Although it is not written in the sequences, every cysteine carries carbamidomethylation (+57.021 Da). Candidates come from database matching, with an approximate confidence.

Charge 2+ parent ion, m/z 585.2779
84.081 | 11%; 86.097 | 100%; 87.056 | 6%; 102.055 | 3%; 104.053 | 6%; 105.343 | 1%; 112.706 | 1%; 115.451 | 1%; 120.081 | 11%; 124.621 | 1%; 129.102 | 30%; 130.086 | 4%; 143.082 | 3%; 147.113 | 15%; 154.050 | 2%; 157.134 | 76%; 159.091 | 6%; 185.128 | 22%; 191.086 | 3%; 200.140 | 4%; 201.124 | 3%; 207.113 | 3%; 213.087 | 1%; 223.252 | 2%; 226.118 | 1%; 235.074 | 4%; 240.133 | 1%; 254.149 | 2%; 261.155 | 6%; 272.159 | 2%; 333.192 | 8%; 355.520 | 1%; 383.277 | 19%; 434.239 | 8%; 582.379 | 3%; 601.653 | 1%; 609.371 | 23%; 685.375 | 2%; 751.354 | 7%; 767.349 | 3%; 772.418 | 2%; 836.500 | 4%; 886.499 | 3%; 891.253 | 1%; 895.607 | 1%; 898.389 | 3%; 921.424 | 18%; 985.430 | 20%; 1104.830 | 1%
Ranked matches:
#1 ALSM[Oxidation]WMTWK, 80%
#2 ALSMWM[Oxidation]TWK, 20%
Taxon: Nitrososphaera viennensis
Fragment matches under the best match:
84.081  K-NH3 immonium
86.097  L/I immonium
104.053  M immonium
129.102  y1-H2O
130.086  y1-NH3
147.113  y1
157.134  a2
159.091  W immonium
185.128  b2
201.124  internal LS
235.074  internal SM[Oxidation]
254.149  b3-H2O
272.159  b3
333.192  y2
434.239  y3
751.354  y5
898.389  y6
921.424  y7-CH4SO
985.430  y7

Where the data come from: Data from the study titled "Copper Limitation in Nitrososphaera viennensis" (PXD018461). Sample species: Nitrososphaera viennensis EN76. Experimental condition: strain: EN76; material: cells; treatment: copper limitation (TETA chelator); time: 13 days; extract: TRIzol protein extract. Protease used: trypsin. The data come from Q Exactive Plus. Multiply charged fragments may be listed at their singly charged m/z, since the data were charge-deconvoluted.